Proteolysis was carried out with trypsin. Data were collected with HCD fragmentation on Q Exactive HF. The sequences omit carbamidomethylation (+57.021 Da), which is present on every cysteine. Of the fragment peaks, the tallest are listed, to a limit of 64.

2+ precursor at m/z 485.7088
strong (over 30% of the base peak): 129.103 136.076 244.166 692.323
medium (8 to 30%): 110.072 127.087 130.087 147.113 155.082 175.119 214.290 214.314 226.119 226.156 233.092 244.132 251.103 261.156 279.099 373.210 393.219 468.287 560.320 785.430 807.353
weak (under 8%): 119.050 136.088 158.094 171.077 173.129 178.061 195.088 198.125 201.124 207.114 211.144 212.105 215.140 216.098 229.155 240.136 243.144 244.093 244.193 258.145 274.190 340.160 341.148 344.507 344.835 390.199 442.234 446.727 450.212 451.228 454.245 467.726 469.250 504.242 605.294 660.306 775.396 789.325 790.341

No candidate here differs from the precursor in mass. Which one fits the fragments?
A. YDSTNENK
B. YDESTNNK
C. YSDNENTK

(A)
b and y ions matched: 8 for A, 5 for B and 4 for C.

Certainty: firm
Identified fragments:
| m/z | ion |
|---|---|
| 136.076 | Imm-Y |
| 129.103 | y1-H2O |
| 692.323 | y6 |
| 251.103 | a2 |
| 807.353 | y7 |
| 261.156 | y2 |
| 147.113 | y1 |
| 279.099 | b2 |
| 130.087 | y1-NH3 |
| 244.132 | y2-NH3 |
| 605.294 | y5 |
| 504.242 | y4 |
| 390.199 | y3 |
| 243.144 | y2-H2O |